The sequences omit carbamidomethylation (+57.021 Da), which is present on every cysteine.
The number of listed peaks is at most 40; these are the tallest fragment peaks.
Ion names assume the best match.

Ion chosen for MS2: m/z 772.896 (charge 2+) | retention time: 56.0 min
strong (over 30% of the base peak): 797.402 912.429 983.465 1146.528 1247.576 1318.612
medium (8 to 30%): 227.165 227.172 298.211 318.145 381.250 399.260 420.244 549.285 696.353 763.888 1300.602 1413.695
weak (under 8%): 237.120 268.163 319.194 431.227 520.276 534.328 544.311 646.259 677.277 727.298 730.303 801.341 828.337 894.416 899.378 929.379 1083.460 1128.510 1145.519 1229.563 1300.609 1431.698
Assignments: 227.172 -> b2 | 298.211 -> b3 | 319.194 -> y3 | 381.250 -> b4-H2O | 399.260 -> b4 | 420.244 -> y4 | 544.311 -> b5-H2O | 549.285 -> y5 | 696.353 -> y6 | 763.888 -> p-H2O++ | 797.402 -> y7 | 894.416 -> y8-H2O | 912.429 -> y8 | 983.465 -> y9 | 1128.510 -> y10-H2O | 1146.528 -> y10 | 1229.563 -> y11-H2O | 1247.576 -> y11 | 1300.602 -> y12-H2O | 1318.612 -> y12 | 1413.695 -> y13-H2O | 1431.698 -> y13
Suggested sequence: ILATYADTFETTAK
Certainty: firm, 99%
Modifications: none
Theoretical neutral mass: 1543.7770 Da
Backbone bonds with an ion: 11 of 13
Measured neutral mass: 1543.777 Da

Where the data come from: The enzyme used for digestion was trypsin. Instrument used: timsTOF Pro.